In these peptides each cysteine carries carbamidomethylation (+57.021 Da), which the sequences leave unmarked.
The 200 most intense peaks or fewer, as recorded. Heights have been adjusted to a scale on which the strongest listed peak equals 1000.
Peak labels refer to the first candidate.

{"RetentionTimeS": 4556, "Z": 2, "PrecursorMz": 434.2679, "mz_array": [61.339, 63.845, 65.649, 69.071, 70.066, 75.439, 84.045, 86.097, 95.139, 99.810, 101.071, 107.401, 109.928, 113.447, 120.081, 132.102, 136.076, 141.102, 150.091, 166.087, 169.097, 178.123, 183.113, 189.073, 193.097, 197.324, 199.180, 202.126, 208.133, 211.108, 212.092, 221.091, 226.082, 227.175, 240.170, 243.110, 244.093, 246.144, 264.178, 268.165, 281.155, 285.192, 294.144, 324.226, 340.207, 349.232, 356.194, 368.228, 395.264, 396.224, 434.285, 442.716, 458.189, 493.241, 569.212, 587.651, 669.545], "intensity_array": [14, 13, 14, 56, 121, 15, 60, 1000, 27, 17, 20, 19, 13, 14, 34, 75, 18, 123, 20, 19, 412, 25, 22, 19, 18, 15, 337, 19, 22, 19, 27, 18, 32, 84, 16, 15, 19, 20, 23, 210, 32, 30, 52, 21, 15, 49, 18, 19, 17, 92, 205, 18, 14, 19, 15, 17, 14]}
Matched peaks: 132.102 y1 +L | 246.144 y2 +N | 227.175 b2 +IL | 324.226 b3 +P | 395.264 b4 +A | 356.194 y3-H2O | 199.180 a2 | 141.102 internal PA-CO | 169.097 internal PA | 243.110 internal QN | 268.165 internal PAV | 396.224 internal PAVQ | 70.066 imm(P) | 84.045 imm(Q-NH3) | 86.097 imm(L/I) | 101.071 imm(Q)
Top candidate: ILPAVQNL (0.50) / none of these (0.50)
Neutral mass: 866.521 Da

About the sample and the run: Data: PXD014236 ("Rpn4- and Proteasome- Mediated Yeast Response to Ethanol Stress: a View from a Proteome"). Biological source: Saccharomyces cerevisiae. Sample conditions: medium: YPD. Protease: trypsin. The experiment used Q Exactive HF as its mass spectrometer.